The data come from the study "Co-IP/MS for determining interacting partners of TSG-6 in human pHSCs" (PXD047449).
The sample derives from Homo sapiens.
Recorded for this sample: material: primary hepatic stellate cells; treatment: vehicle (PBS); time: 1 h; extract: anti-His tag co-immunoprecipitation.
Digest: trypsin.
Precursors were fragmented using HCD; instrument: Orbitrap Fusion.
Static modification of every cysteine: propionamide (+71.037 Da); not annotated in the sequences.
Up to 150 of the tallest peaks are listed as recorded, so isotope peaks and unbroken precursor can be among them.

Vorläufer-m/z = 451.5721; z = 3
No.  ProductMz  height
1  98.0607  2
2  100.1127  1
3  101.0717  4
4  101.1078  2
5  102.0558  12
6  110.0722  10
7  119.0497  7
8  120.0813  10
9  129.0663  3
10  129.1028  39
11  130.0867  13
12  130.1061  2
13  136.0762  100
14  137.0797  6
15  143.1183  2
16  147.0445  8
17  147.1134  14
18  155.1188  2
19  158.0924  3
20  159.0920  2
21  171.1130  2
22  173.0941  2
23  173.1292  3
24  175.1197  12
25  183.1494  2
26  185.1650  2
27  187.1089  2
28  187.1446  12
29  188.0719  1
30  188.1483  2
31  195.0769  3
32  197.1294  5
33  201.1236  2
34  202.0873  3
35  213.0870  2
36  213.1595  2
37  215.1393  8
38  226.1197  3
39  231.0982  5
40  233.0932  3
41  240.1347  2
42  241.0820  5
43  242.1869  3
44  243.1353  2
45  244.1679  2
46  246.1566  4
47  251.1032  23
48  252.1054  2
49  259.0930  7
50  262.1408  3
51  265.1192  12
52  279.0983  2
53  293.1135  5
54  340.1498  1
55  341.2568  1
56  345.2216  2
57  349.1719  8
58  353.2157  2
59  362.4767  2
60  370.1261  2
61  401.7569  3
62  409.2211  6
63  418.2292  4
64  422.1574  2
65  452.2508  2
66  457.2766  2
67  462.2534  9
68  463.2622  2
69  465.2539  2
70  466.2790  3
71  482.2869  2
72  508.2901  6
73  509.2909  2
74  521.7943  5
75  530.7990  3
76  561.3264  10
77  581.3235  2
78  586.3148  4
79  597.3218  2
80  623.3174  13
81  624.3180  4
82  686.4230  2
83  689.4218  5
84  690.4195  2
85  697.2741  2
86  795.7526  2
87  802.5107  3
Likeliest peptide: YEEEIKVLSDK (confidence 99%)
Mods: none
Calculated monoisotopic mass: 1351.6871 Da
Error: +5.4 ppm
Share of listed intensity explained: 60%
Bonds covered: 9 of 10
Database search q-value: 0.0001
Protein match: Tropomyosin alpha-1 chain (TPM1, P09493)
Protein positions: 221-231
Annotation: K immonium = 101.11 | E immonium = 102.06 | y1-H2O = 129.10 | y1-NH3 = 130.09 | y1-H2O isotope = 130.11 | Y immonium = 136.08 | Y immonium isotope = 137.08 | y1 = 147.11 | internal LS-CO = 173.13 | internal VL-CO = 185.17 | internal LS = 201.12 | internal VL = 213.16 | internal EI-CO = 215.14 | internal EE-CO = 231.10 | internal EE-H2O = 241.08 | internal IK = 242.19 | internal EI = 243.14 | internal EE = 259.09 | y2 = 262.14 | a2 = 265.12 | b2 = 293.11 | internal IKV = 341.26 | y3 = 349.17 | y7 2+ = 401.76 | b3 = 422.16 | y8-H2O 2+ = 457.28 | y4 = 462.25 | y8 2+ = 466.28 | y9-H2O 2+ = 521.79 | y9 2+ = 530.80 | y5 = 561.33 | y10-H2O 2+ = 586.31 | y6 = 689.42 | y6 isotope = 690.42 | y7 = 802.51